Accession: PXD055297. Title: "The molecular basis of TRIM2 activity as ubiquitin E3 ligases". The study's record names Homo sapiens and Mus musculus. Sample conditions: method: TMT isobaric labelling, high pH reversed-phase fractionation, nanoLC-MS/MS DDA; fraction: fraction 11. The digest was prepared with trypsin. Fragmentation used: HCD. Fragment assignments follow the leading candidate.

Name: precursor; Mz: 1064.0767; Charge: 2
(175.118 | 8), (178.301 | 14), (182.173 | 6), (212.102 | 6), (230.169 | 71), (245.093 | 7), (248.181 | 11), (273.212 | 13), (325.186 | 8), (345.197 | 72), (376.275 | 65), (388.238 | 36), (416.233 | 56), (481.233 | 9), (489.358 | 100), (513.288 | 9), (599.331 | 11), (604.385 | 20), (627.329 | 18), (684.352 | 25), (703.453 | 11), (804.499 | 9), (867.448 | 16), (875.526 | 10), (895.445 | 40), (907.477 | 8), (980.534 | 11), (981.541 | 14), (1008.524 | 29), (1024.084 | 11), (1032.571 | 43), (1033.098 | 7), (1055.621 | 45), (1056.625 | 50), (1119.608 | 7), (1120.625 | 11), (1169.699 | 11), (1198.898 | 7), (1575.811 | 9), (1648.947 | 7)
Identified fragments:
m/z 212.102: int. PN
m/z 230.169: cleaved tag
m/z 245.093: int. PM[Oxidation]
m/z 325.186: int. PNL
m/z 345.197: b1+
m/z 376.275: y1+
m/z 388.238: a2+
m/z 416.233: b2+
m/z 489.358: y2+
m/z 513.288: b3+
m/z 599.331: a4+
m/z 604.385: y3+
m/z 627.329: b4+
m/z 684.352: b5+
m/z 703.453: y4+
m/z 804.499: y5+
m/z 867.448: a7+
m/z 895.445: b7+
m/z 980.534: a8+
m/z 1008.524: b8+
m/z 1055.621: y8-CH4SO+
m/z 1056.625: y8-CH4SO+ 13C
Match: [TMT6plex]-DAPNGPNLPM[Oxidation]ATVDIK[TMT6plex] (high, 99%)
Elemental formula: C87[13C]8H157N21[15N]2O29S
Theoretical neutral mass: 2126.1447 Da
Precursor error: -2.8 ppm
Matched intensity: 77%
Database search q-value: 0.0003
Taxon: Mus musculus
Precursor neutral mass: 2126.139 Da
Order not shown by the fragments: P6-N7, P9-A11